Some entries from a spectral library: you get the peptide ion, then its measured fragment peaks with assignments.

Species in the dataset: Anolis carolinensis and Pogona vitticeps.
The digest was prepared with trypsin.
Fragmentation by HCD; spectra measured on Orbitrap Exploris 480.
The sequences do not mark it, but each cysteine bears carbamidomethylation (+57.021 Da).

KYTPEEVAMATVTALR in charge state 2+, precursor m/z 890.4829
110.072/8
120.081/11
127.086/11
129.103/67
130.087/6
136.076/31 (imm. Y)
147.114/14
149.894/5
175.121/13 (y1)
185.130/10
213.089/13
226.086/12
226.113/12
228.135/5
260.197/7
292.169/9 (b2)
331.178/11
356.146/12 (int. PEE)
360.683/6
365.217/7 (a3)
373.284/7
391.694/5
393.214/23 (b3)
424.729/5
455.211/6
468.736/10
477.246/16
482.192/8
483.247/6
500.199/10
538.253/7
542.269/7
555.769/10
559.345/6
600.276/6
646.381/13
660.411/7 (y6)
670.306/6
731.444/11 (y7)
744.892/10 (y14^2)
760.423/17
782.370/10
859.105/7
862.484/15 (y8)
863.464/6
873.500/8
881.465/26 (precursor-H2O^2)
910.445/11
933.533/28 (y9)
966.461/9
981.480/15
987.569/12
1032.591/23 (y10)
1082.531/13
1110.517/50
1113.248/7
1118.589/20
1161.634/16 (y11)
1290.698/8
1387.728/100 (y13)
1394.742/11
1465.795/13
1488.796/16 (y14)
1651.828/9 (y15)
Reliability: high

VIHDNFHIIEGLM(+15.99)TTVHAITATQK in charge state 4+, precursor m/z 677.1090
110.072/94 (imm. H)
120.082/25 (imm. F)
127.087/10
129.103/100 (y1-H2O)
130.087/18 (y1-NH3)
136.076/16
147.114/25 (y1)
173.129/11
185.166/47 (a2)
213.161/10 (b2)
226.112/16
323.176/18
326.136/20
382.679/24
418.216/25
432.213/61 (b7^2)
435.250/23 (y8^2)
439.220/13
488.758/17 (b8^2)
514.201/11
545.293/11 (b9^2)
548.302/25 (y5)
624.072/20 (y22^4)
624.328/10 (y22^4 isotope)
638.832/12
644.028/13
645.344/23
651.264/12
652.593/12
660.359/29
661.380/19 (y6)
672.864/13
691.350/12
691.835/10
694.869/10 (b12^2)
695.368/12 (b12^2 isotope)
696.720/21
712.394/11
719.384/16
726.365/22 (b6)
732.424/26 (y7)
743.395/11
744.404/23 (y14^2)
755.392/10
764.352/12
768.409/14
777.926/11
786.413/12
788.419/11
794.428/16
800.404/14 (y15-NH3^2)
808.921/29 (y15^2)
822.436/10
831.759/28 (y22^3)
833.458/12
844.476/11
860.443/10 (b15-H2O^2)
863.419/28 (b7)
864.433/12
865.460/16 (y16^2)
869.481/34 (y8)
917.463/11
944.041/11
1069.577/14
Reliability: very high